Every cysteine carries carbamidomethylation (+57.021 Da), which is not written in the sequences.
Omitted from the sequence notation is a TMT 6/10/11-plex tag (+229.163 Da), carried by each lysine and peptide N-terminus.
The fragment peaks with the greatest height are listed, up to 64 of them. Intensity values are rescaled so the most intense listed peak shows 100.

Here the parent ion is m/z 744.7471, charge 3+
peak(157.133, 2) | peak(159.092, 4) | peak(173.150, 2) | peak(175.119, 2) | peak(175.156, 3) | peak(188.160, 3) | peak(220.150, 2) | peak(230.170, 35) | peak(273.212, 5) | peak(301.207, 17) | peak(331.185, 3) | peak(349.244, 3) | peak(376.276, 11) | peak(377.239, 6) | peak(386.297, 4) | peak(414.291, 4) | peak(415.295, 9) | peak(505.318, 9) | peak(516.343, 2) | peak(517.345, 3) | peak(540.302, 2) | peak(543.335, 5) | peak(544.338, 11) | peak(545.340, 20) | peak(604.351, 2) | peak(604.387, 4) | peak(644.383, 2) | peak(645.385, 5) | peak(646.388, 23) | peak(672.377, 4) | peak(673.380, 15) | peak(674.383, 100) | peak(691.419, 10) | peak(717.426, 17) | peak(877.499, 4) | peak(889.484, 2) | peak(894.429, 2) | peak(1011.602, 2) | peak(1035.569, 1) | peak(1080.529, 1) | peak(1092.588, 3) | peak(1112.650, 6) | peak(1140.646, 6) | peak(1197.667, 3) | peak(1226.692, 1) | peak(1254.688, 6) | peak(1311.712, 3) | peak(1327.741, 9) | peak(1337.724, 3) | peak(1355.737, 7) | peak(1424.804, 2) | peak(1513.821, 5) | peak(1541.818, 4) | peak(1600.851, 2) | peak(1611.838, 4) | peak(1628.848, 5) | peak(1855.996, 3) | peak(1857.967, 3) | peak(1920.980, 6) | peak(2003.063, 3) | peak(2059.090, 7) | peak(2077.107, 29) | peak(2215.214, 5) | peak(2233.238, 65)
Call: FYKNEGGTWSVEK
Probability correct: 0.99
Lower-ranked matches: nothing close
Chemical formula: C95[13C]12H161N20[15N]3O28
Theoretical neutral mass: 2231.2195 Da
Error: -0.0 ppm
Matched intensity: 28%
Bond coverage: 11 of 12
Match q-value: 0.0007
Organism: Homo sapiens
Stretches of unproven order: K3-N4
Peak identities:
y1+ +K 376.28
y2+ +E 505.32
y3+ +V 604.39
y4+ +S 691.42
y5+ +W 877.50
y7+ +GT 1035.57
y8+ +G 1092.59
y12+ 1856.00
b1+ +F 377.24
b2+ +Y 540.30
b4+ +KN 1011.60
b5+ +E 1140.65
b6+ +G 1197.67
b7+ +G 1254.69
b8+ +T 1355.74
b9+ +W 1541.82
b10+ +S 1628.85
b8-H2O+ 1337.72
a1+ 349.24
a5+ 1112.65
a7+ 1226.69
a8+ 1327.74
a9+ 1513.82
a10+ 1600.85
Imm-W 159.09
intact tag 230.17

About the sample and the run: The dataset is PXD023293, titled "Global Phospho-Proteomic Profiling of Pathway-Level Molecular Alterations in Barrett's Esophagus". The sample originates from Homo sapiens. The protease used was trypsin. Instrument = Q Exactive HF-X. These are deconvoluted peaks, so an ion of higher charge, the precursor included, can appear at its 1+ m/z.